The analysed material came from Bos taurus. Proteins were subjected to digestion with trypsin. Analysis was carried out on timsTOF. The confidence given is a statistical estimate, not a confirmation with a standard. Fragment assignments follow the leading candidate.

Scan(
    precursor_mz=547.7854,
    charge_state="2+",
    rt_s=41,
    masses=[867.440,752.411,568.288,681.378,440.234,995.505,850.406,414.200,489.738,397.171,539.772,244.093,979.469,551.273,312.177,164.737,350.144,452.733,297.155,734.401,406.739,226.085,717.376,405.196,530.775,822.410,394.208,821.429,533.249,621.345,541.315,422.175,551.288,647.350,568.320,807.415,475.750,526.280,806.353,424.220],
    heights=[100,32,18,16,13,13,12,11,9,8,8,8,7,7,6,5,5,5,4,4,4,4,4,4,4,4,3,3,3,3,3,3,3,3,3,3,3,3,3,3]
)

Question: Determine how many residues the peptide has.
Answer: Peptide length = 9 residues.

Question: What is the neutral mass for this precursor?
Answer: The neutral mass is 1093.556 Da, from (m/z − 1.00728) × 2.

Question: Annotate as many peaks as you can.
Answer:
- y2, 312.18
- y3, 440.23
- y4, 568.29
- y5, 681.38
- y6, 752.41
- y7, 867.44
- y8, 995.51
- b4, 414.20
- y4-NH3, 551.27
- y7-NH3, 850.41
- y8-NH3^2, 489.74
- b4-NH3, 397.17
- internal-QD, 244.09

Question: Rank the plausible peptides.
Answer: VQDAIQQHR, 0.99

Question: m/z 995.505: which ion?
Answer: m/z 995.505 is assigned as y8, that is, the last 8 residues (QDAIQQHR), charge 1+.